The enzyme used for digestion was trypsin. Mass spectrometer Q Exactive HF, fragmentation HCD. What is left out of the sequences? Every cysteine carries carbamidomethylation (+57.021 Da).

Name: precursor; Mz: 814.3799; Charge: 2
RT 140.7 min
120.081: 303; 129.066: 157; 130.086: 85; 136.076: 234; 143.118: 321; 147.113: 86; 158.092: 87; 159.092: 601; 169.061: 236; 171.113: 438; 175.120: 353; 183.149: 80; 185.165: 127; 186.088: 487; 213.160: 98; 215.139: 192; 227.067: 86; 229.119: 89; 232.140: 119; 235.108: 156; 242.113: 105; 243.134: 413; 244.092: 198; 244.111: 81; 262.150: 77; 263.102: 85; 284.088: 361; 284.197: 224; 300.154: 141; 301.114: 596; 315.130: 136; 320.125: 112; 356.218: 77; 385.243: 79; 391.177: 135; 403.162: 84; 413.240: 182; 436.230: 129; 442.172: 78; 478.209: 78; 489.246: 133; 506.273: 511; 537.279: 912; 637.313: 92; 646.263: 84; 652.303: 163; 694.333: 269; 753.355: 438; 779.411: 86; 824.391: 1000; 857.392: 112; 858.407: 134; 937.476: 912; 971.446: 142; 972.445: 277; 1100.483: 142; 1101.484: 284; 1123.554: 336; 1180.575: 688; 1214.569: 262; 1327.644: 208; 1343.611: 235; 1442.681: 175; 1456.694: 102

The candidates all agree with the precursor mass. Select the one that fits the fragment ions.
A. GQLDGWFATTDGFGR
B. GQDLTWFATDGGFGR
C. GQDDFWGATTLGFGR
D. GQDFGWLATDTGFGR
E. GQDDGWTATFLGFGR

Pick D, GQDFGWLATDTGFGR.

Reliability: firm, 99%
Explained peaks:
120.081 → imm(F)
158.092 → a2
159.092 → imm(W)
169.061 → b2-NH3
175.120 → y1
186.088 → b2
232.140 → y2
235.108 → DF-CO internal
244.092 → QD internal
263.102 → DF internal
284.088 → b3-NH3
301.114 → b3
320.125 → DFG internal
391.177 → FGW internal
436.230 → y4
537.279 → y5
652.303 → y6
753.355 → y7
824.391 → y8
857.392 → b8-H2O
937.476 → y9
1123.554 → y10
1180.575 → y11
1327.644 → y12
1442.681 → y13
Likely also present: AVIELENYGMPFSR, charge 2, m/z 813.40; its peaks: b2 171.113, y2 262.150, b3 284.197, b4 413.240, y4 506.273, y5 637.313, y6 694.333, y8 971.446, y9 1100.483